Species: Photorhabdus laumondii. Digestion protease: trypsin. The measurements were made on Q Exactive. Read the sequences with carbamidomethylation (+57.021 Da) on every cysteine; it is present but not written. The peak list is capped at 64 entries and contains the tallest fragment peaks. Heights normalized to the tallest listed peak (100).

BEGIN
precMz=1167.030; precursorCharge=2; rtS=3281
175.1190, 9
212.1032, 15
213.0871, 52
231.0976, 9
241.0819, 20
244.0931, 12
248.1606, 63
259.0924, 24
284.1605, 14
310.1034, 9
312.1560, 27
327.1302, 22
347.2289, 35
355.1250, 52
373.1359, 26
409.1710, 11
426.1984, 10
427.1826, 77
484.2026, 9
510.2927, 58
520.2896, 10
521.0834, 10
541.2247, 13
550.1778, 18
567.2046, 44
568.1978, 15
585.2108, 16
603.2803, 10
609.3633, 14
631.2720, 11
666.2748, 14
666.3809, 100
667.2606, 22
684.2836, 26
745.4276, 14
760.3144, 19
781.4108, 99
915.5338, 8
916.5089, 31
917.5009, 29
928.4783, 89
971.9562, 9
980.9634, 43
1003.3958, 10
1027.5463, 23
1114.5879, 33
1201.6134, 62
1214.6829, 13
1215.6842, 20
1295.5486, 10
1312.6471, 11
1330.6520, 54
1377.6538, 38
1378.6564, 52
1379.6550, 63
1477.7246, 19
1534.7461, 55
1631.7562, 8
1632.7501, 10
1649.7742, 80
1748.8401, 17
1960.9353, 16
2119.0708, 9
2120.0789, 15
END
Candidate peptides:
* EENPDVDGFESSVFN(deam)GVYVTK	99%
PTMs: deamidation on N15; Calculated mass: 2332.0383 Da; Intensity explained: 76%; Backbone bonds with an ion: 17 of 20; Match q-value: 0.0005; Protein: Amidophosphoribosyltransferase (purF, A0A6L9JTY7); Species: Photorhabdus laumondii; Stretches of unproven order: P4-D5, T20-K21
Identified fragments: 212.1032 internal NP, 213.0871 internal PD, 231.0976 a2+, 241.0819 b2-H2O+, 244.0931 internal EN, 248.1606 y2+, 259.0924 b2+, 312.1560 internal PDV, 327.1302 internal NPD, 347.2289 y3+, 355.1250 b3-H2O+, 373.1359 b3+, 426.1984 internal NPDV, 427.1826 internal PDVD, 484.2026 internal PDVDG, 510.2927 y4+, 567.2046 b5-H2O+, 585.2108 b5+, 609.3633 y5+, 631.2720 internal PDVDGF, 666.2748 b6-H2O+, 666.3809 y6+, 667.2606 b6-NH3+, 684.2836 b6+, 781.4108 y7+, 928.4783 y8+, 971.9562 y18-H2O++, 980.9634 y18++, 1003.3958 b9+, 1027.5463 y9+, 1114.5879 y10+, 1201.6134 y11+, 1312.6471 y12-H2O+, 1330.6520 y12+, 1477.7246 y13+, 1534.7461 y14+, 1631.7562 y15-H2O+, 1632.7501 y15-NH3+, 1649.7742 y15+, 1748.8401 y16+, 1960.9353 y18+